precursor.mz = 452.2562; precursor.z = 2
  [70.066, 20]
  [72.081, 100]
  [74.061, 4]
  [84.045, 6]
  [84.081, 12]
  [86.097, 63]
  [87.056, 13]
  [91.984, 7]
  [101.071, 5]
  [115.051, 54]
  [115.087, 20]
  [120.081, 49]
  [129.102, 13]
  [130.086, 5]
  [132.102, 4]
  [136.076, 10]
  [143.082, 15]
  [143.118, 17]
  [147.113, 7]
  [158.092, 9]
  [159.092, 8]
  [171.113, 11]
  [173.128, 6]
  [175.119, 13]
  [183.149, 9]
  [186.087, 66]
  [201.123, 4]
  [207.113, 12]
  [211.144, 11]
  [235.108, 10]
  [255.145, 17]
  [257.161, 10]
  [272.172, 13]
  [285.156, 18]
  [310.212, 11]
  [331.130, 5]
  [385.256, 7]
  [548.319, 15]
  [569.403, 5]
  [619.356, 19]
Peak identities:
175.12 → y1
272.17 → y2
385.26 → y3
548.32 → y4
619.36 → y5
115.05 → b1
186.09 → b2
285.16 → b3
255.15 → y2-NH3
87.06 → a1
158.09 → a2
257.16 → a3
143.12 → internal-AV-CO
171.11 → internal-AV
183.15 → internal-IP-CO
207.11 → internal-AY-CO
211.14 → internal-IP
235.11 → internal-AY
70.07 → P immonium
72.08 → V immonium
86.10 → L/I immonium
136.08 → Y immonium
Sequences that fit:
- [Carbamyl]-AAVAYIPR (0.85)
Theoretical neutral mass: 902.4974 Da
Share of listed intensity explained: 74%
Protein's organism: Vibrio anguillarum
Residues the ladder does not order: none

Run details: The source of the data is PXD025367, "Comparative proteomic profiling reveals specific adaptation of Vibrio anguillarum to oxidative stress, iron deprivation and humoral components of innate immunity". Derived from Vibrio anguillarum. The digesting enzyme was trypsin. Recorded with HCD fragmentation (instrument: Q Exactive).